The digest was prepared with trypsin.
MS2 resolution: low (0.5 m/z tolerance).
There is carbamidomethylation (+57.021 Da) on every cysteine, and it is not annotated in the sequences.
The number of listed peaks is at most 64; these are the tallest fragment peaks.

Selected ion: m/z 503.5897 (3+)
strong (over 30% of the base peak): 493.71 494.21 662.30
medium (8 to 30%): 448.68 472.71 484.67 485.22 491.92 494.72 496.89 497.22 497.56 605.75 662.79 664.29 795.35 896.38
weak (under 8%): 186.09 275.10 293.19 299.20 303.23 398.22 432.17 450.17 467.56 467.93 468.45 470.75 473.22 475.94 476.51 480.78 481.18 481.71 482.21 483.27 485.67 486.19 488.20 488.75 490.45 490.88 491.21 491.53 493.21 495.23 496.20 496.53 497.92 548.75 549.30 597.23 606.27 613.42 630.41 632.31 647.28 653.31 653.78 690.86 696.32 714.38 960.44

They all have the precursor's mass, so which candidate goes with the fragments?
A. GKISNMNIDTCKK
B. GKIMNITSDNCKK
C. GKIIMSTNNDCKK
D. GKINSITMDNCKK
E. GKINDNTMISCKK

D

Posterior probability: 99%
Labelled peaks: b2 (186.09); b3 (299.20); y7++ (448.68); b9++ (480.78); b5-H2O (482.21); y12+++ (484.67); p-H2O+++ (497.56); y9++ (548.75); y4 (549.30); y10++ (605.75); b6 (613.42); y5-NH3 (647.28); y11++ (662.30); y5 (664.29); b7 (714.38); y6 (795.35); y7 (896.38); b9 (960.44)